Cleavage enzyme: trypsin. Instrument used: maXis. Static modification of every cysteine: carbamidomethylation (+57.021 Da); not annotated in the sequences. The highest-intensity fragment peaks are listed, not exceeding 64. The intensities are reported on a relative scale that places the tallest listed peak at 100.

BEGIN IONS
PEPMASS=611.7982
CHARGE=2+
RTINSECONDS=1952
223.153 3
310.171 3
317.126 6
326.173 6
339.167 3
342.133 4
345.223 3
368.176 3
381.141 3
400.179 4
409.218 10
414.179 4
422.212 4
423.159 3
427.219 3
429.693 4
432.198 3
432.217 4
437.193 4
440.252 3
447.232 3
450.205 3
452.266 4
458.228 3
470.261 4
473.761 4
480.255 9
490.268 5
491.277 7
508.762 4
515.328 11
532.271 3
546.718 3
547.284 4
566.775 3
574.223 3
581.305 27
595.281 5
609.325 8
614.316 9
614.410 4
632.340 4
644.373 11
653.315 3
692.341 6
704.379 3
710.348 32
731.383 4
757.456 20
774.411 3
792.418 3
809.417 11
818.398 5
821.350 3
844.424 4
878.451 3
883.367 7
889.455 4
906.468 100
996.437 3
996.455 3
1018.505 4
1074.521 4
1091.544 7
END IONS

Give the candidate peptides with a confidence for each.
1) MGQPVETAFSR (prob. 99%)

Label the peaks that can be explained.
mz,ion
317.126,b3
326.173,internal PVE
409.218,y3
414.179,b4
427.219,internal PVET
480.255,y4
508.762,y9-H2O++
581.305,y5
692.341,y6-H2O
710.348,y6
809.417,y7
906.468,y8
1074.521,y10-NH3
1091.544,y10

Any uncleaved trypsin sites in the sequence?
Zero.